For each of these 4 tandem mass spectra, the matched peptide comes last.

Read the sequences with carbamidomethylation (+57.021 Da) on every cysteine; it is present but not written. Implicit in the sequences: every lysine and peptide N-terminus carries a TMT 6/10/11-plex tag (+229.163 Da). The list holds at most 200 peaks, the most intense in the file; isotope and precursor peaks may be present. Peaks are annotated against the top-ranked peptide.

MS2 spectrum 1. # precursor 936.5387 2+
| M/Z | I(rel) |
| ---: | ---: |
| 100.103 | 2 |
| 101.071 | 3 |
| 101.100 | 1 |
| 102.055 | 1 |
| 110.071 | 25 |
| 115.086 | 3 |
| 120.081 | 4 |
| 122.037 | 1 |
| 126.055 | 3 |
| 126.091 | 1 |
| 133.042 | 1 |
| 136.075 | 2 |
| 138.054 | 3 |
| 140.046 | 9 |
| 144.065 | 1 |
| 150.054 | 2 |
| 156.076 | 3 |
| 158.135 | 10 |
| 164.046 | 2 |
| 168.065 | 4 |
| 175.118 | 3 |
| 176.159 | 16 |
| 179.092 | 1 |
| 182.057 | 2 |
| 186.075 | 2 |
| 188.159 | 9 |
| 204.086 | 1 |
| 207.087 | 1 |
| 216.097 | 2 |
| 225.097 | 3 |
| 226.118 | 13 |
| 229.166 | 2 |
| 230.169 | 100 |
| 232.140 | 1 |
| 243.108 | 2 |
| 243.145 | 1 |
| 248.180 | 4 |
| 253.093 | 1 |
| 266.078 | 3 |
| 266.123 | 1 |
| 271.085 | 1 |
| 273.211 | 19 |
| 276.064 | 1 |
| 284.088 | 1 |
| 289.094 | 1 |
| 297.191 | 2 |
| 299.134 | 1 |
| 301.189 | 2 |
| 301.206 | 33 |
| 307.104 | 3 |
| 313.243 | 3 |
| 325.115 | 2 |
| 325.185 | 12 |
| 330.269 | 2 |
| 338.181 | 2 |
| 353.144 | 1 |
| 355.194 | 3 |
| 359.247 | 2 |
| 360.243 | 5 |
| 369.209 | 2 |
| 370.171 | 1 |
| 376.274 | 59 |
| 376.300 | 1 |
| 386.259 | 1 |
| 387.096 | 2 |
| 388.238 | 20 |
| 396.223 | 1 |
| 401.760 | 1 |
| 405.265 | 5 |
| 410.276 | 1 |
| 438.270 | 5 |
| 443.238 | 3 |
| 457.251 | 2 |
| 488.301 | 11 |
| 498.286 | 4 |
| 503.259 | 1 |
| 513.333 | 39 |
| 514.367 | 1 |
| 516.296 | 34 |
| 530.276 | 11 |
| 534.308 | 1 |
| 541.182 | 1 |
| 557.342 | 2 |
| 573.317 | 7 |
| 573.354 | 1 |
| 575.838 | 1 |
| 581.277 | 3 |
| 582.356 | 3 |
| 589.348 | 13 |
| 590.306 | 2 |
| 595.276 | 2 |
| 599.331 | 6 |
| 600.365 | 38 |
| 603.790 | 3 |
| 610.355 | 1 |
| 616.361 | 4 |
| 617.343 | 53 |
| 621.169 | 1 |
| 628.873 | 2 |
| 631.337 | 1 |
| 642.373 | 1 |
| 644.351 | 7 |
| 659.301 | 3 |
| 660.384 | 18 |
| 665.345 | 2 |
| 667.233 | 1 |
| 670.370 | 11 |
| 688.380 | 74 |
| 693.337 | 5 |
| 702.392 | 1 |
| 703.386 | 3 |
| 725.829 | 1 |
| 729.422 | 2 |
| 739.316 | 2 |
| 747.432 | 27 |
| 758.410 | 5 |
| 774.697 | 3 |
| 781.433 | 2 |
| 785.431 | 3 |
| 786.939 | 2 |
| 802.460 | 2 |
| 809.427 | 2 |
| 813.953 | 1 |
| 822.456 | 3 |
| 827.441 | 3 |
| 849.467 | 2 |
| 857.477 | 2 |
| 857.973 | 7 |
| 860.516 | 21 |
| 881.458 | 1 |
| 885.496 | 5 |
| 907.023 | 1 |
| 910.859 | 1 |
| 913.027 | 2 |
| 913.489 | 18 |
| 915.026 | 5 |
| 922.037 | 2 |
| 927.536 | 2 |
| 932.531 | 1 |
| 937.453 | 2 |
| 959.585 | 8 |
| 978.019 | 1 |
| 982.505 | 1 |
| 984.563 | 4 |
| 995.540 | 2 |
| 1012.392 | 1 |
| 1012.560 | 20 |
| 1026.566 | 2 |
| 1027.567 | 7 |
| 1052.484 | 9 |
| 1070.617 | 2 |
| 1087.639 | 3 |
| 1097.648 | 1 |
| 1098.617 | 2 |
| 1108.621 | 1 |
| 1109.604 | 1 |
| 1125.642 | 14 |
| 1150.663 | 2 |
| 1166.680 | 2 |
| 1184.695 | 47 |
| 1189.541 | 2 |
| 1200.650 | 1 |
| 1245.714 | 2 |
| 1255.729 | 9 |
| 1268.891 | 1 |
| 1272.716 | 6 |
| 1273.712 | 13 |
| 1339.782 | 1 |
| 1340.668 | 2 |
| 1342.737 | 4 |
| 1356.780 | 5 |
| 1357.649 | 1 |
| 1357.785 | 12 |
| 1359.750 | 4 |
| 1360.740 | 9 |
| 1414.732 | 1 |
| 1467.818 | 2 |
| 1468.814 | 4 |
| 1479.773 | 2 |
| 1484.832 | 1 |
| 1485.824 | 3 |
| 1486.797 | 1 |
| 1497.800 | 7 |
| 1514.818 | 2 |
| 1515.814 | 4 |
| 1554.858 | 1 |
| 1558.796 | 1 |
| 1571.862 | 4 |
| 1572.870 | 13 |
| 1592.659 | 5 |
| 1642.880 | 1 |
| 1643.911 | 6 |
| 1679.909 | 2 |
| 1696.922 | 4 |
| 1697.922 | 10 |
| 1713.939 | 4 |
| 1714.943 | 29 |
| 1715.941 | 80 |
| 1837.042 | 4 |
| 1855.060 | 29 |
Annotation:
Imm-Q 101.071
Imm-H 110.071
Imm-F 120.081
internal-SH-H2O 207.087
internal-SQ 216.097
internal-SH 225.097
internal-PQ 226.118
cleaved tag 230.169
a1 273.211
b1 301.206
internal-PQV 325.185
y1-NH3 359.247
a2 360.243
y1 376.274
b2 388.238
internal-APQV 396.223
internal-PQVL 438.270
a3 488.301
b3-H2O 498.286
y2 513.333
b3 516.296
y3-H2O 582.356
a4 589.348
b4-H2O 599.331
y3 600.365
b4 617.343
a5 660.384
b5-H2O 670.370
b5 688.380
y4-H2O 729.422
y4 747.432
b6 785.431
y5 860.516
a7 885.496
b7 913.489
precursor-H2O(2+) 927.536
y6 959.585
a8 984.563
b8-NH3 995.540
b8 1012.560
y7-NH3 1070.617
y7 1087.639
a9 1097.648
b9-NH3 1108.621
b9 1125.642
y8-H2O 1166.680
y8 1184.695
y9 1255.729
b10 1272.716
y10 1356.780
b11 1359.750
y11-NH3 1467.818
b12-NH3 1479.773
y11 1484.832
y12 1571.862
Interpretation: ASQTAPQVLFSHK
Confidence: high, 99%
Elemental formula: C79[13C]8H140N20[15N]2O23; Matched intensity: 60%; Bond coverage: 12 of 12

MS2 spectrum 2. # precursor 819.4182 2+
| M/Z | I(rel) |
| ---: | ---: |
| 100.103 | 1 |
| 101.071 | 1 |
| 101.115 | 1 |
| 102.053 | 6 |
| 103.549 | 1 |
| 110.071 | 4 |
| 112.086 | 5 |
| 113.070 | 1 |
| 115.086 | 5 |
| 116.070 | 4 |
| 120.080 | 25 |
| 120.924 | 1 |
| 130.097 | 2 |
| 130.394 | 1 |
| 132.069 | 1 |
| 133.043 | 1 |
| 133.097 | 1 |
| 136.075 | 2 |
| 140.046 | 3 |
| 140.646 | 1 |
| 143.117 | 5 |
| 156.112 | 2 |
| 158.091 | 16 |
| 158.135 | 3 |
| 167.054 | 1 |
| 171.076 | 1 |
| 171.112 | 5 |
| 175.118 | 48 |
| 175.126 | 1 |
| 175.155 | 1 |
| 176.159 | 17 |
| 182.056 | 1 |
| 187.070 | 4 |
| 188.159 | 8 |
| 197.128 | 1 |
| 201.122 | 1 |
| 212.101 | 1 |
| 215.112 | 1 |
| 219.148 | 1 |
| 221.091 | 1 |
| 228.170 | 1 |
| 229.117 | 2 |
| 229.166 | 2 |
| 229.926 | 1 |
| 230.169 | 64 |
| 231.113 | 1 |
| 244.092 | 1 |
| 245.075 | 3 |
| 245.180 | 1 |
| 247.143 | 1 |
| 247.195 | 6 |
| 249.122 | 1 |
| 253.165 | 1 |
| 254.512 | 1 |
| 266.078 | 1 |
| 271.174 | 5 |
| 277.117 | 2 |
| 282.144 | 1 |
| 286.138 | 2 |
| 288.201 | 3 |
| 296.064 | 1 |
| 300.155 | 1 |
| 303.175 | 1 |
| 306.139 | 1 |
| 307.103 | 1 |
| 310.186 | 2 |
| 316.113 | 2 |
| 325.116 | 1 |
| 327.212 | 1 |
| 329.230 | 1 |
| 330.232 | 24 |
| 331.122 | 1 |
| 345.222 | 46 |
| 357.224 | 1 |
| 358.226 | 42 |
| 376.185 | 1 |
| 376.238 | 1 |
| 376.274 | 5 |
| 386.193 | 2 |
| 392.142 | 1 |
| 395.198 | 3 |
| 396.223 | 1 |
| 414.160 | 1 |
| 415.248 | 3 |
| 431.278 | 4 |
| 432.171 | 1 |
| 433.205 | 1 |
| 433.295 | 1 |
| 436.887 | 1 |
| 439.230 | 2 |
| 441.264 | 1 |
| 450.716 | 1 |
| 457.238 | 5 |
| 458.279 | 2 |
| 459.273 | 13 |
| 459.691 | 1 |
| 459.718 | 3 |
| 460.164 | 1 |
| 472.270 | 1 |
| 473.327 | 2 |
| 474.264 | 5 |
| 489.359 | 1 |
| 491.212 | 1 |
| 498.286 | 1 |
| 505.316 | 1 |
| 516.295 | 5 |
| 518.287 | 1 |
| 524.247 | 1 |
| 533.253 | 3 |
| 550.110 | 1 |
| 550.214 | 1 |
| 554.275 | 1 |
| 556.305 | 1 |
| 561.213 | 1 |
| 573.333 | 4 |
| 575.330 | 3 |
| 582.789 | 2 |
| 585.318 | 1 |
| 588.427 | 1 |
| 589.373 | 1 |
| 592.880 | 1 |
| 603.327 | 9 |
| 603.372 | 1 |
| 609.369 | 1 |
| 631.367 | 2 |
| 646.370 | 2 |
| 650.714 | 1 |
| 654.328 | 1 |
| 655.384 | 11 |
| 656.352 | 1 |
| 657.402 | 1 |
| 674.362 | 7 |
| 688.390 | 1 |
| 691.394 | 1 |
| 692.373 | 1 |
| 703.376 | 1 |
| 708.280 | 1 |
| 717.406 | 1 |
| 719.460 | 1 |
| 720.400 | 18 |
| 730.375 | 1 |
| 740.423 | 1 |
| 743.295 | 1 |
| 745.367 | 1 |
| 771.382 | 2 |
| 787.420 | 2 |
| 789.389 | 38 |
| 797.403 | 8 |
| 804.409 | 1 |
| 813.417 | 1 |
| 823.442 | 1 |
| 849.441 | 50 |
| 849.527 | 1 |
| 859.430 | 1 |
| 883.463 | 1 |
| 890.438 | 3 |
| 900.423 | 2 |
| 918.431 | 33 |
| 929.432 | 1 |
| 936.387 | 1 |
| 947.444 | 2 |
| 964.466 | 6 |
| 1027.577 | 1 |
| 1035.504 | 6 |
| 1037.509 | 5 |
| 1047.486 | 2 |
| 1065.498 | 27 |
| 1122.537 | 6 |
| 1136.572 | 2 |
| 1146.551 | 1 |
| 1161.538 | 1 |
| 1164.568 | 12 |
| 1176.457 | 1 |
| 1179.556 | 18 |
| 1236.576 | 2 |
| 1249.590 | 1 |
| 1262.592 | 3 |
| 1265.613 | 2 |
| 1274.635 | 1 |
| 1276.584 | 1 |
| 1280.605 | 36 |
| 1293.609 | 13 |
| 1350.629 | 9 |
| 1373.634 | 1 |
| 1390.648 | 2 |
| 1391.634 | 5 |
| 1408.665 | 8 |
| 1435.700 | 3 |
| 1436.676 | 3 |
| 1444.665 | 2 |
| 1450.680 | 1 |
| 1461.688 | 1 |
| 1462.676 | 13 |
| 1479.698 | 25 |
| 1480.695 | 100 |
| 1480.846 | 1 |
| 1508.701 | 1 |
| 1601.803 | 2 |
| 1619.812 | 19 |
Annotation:
Imm-Q 101.071
Imm-E 102.053
Imm-R-NH3 112.086
Imm-F 120.080
internal-GL-CO 143.117
y1-NH3 158.091
internal-GL 171.112
y1 175.118
internal-AD 187.070
internal-VE-CO 201.122
internal-FV-CO 219.148
internal-VE 229.117
cleaved tag 230.169
internal-DE 245.075
internal-FV 247.143
internal-EF-CO 249.122
y2-NH3 271.174
internal-EF 277.117
internal-EGL-H2O 282.144
internal-VEG 286.138
y2 288.201
internal-EGL 300.155
internal-ADE 316.113
y3-H2O 327.212
a1 330.232
internal-GSAD 331.122
y3 345.222
b1 358.226
internal-EFV 376.185
internal-DEF 392.142
a2 431.278
internal-FVEG 433.205
b2-H2O 441.264
y4-NH3 457.238
b2 459.273
y4 474.264
internal-DEFV 491.212
b3-H2O 498.286
b3 516.295
y5-NH3 556.305
y5 573.333
a4 575.330
b4-H2O 585.318
b4 603.327
a5 646.370
b5-H2O 656.352
b5 674.362
y6-NH3 703.376
y6 720.400
b6-H2O 771.382
b6 789.389
y7 849.441
a7 890.438
b7-H2O 900.423
b7 918.431
y8-NH3 947.444
y8 964.466
y9 1035.504
a8 1037.509
b8-H2O 1047.486
b8 1065.498
y10 1122.537
a9 1136.572
b9-H2O 1146.551
y11-H2O 1161.538
b9 1164.568
y11 1179.556
y12-H2O 1262.592
a10 1265.613
b10-NH3 1276.584
y12 1280.605
b10 1293.609
b11 1350.629
Interpretation: QTGSADEFVEGLR
Confidence: high, 99%
Elemental formula: C67[13C]4H113N18[15N]O25; Matched intensity: 65%; Bond coverage: 12 of 12

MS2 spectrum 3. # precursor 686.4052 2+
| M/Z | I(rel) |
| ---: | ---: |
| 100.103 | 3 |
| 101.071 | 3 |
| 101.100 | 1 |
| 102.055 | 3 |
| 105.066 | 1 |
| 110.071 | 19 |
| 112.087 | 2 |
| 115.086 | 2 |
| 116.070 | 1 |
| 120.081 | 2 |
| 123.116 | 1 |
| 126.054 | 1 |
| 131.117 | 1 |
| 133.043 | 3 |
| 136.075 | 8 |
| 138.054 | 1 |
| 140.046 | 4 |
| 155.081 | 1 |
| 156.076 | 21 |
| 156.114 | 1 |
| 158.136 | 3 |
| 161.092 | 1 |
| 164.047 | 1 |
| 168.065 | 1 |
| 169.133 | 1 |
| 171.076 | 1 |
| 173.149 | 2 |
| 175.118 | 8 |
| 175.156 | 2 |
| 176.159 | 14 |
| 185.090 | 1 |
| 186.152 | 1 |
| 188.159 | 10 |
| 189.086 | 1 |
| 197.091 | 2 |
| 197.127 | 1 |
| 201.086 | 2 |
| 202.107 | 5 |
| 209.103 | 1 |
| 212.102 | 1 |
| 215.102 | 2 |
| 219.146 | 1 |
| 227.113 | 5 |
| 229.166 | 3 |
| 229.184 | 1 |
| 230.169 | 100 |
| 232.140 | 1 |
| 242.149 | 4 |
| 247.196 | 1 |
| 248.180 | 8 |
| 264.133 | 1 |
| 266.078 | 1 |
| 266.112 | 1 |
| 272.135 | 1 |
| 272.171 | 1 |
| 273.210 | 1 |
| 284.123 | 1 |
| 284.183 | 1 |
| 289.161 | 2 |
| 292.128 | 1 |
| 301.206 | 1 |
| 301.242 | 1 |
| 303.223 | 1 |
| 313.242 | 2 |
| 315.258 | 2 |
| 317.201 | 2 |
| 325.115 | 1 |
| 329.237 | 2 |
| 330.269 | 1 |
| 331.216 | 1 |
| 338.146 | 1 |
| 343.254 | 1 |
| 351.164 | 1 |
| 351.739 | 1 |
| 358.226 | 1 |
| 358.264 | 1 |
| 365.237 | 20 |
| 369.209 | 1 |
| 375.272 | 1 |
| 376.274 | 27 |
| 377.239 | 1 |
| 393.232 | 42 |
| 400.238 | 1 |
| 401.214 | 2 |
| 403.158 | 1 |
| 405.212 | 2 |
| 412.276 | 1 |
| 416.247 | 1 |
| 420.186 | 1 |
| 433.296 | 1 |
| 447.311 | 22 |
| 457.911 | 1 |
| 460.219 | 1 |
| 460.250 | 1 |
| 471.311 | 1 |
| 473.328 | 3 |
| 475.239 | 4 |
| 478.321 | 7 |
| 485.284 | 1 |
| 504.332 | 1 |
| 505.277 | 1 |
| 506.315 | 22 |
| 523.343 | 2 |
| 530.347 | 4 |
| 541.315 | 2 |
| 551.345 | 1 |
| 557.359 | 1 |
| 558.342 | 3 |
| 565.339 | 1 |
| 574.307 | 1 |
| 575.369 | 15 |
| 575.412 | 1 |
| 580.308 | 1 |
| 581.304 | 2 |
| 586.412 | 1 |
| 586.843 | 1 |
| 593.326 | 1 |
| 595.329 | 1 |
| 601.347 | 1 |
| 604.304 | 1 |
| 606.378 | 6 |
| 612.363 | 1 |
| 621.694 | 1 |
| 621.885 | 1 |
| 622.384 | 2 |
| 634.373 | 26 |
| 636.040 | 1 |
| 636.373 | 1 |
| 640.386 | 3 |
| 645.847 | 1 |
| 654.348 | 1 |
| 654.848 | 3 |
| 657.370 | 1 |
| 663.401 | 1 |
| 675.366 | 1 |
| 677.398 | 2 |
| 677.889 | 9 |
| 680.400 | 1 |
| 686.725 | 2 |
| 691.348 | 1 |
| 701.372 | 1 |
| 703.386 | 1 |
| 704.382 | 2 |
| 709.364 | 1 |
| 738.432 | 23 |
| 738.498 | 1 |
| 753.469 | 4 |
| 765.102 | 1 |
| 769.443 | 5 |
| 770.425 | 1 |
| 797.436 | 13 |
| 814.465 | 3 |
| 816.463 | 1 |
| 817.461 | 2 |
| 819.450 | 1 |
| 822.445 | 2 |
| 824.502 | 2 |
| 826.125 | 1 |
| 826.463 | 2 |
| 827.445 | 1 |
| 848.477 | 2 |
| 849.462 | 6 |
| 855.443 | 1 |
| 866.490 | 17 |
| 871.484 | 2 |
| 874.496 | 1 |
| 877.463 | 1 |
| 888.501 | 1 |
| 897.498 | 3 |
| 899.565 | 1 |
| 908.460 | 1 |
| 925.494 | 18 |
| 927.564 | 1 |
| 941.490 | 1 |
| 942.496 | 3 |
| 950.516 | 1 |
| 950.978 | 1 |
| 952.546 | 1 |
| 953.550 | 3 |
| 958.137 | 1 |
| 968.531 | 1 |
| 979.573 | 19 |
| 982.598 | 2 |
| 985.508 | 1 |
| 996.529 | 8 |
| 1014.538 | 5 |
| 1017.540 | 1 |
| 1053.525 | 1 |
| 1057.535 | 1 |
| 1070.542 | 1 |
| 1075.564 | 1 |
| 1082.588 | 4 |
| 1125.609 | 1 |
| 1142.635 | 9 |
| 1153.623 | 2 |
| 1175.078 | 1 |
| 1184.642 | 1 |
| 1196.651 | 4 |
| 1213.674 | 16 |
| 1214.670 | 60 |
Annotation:
Imm-Q 101.071
Imm-Y 136.075
cleaved tag 230.169
internal-LQ 242.149
internal-QY-CO 264.133
internal-QY 292.128
y1-H2O 358.264
a1 365.237
y1 376.274
b1 393.232
internal-LQY 405.212
internal-QYQ 420.186
y2 447.311
a2 478.321
b2 506.315
y3-H2O 557.359
y3-NH3 558.342
y3 575.369
a3 606.378
b3 634.373
precursor-H2O(2+) 677.398
precursor-NH3(2+) 677.889
y4 738.432
a4 769.443
b4 797.436
y5-NH3 849.462
y5 866.490
a5 897.498
b5-NH3 908.460
b5 925.494
a6 968.531
y6 979.573
b6 996.529
Interpretation: YLQYQAK
Confidence: high, 99%
Elemental formula: C59[13C]8H104N12[15N]2O16; Matched intensity: 52%; Bond coverage: 6 of 6

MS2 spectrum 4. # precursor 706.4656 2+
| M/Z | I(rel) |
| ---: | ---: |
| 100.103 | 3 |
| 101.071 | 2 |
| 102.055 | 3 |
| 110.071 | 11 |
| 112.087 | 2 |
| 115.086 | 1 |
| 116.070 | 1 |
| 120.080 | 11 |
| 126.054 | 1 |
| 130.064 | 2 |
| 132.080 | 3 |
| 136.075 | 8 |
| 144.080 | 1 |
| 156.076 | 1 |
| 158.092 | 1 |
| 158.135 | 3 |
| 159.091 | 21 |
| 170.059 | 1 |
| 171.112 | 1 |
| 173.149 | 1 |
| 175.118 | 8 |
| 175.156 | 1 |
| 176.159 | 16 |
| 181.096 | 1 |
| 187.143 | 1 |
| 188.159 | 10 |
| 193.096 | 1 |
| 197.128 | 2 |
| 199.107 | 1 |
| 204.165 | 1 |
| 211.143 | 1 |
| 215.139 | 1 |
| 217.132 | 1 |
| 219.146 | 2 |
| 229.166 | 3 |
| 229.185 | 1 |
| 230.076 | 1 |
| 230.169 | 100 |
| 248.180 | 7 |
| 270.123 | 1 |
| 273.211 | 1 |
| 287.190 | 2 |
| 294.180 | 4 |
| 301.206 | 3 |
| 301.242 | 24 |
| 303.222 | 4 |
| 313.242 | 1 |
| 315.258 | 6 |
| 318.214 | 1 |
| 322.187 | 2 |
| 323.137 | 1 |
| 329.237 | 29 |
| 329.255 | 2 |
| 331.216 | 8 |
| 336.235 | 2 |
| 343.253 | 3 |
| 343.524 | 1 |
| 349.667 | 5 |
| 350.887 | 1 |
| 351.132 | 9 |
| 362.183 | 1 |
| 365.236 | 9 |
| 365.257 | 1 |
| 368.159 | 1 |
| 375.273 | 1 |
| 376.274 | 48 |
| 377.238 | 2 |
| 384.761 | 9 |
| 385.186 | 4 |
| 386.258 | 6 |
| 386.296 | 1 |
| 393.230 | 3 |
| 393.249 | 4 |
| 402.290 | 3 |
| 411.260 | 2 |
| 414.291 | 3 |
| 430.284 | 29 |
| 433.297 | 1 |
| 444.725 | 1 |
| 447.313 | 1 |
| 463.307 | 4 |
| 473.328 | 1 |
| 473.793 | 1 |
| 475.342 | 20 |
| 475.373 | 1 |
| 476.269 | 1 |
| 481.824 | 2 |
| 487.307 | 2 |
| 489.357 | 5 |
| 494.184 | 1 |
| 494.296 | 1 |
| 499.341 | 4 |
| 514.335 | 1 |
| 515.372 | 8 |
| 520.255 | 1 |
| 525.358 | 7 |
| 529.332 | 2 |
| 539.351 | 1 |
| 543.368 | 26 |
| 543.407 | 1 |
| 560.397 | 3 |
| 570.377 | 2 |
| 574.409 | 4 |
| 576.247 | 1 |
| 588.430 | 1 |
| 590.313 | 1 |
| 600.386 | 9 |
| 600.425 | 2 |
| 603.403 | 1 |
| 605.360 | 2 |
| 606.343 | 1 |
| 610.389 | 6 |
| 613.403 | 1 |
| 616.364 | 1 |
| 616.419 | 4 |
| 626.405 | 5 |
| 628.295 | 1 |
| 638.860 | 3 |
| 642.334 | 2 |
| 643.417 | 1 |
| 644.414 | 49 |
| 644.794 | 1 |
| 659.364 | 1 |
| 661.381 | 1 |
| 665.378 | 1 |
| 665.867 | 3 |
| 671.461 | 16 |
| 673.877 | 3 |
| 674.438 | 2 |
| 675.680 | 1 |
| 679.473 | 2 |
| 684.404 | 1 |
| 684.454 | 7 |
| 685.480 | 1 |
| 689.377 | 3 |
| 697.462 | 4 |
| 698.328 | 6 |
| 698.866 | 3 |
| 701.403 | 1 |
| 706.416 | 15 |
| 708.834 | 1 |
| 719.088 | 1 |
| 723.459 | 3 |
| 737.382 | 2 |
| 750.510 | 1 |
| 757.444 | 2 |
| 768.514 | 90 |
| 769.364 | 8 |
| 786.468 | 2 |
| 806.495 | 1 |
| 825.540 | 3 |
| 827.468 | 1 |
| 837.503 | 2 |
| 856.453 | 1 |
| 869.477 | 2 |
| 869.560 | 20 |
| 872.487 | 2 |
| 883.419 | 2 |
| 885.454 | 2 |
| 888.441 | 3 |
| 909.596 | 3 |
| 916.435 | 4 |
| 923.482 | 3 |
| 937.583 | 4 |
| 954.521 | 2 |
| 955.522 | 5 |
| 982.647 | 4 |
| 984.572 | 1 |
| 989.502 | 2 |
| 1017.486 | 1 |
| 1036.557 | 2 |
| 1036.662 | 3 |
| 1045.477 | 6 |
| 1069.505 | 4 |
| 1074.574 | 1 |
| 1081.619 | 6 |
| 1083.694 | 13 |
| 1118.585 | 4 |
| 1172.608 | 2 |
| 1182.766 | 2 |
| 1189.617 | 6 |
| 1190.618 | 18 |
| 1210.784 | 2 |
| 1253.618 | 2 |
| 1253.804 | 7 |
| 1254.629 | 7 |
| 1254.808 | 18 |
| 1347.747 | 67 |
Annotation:
internal-TP-CO 171.112
internal-TP-H2O 181.096
internal-TI-CO 187.143
internal-PV 197.128
internal-TP 199.107
internal-TI 215.139
cleaved tag 230.169
internal-PPV 294.180
a1 301.242
b1 329.237
y4(2+) 336.235
y1 376.274
y5(2+) 384.761
internal-PPVV 393.249
a2 402.290
b2 430.284
y2 475.342
a3 515.372
b3-H2O 525.358
b3 543.368
y3 574.409
a4 616.419
b4-H2O 626.405
b4 644.414
y4 671.461
precursor-H2O(2+) 697.462
b5-H2O 723.459
y5 768.514
y6 869.560
a7 909.596
b7 937.583
y7 982.647
b8 1036.662
y8 1083.694
Interpretation: VTITPPVVK
Confidence: high, 99%
Elemental formula: C61[13C]8H120N12[15N]2O16; Matched intensity: 50%; Bond coverage: 8 of 8

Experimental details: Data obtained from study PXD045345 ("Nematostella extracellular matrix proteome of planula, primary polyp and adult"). The origin of the sample is Nematostella vectensis. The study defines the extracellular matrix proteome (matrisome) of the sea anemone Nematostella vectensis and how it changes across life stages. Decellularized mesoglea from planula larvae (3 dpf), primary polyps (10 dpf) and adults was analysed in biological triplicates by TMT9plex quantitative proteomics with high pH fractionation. Peptides were generated by digestion with trypsin. The mass spectrometer used for acquisition was Q Exactive.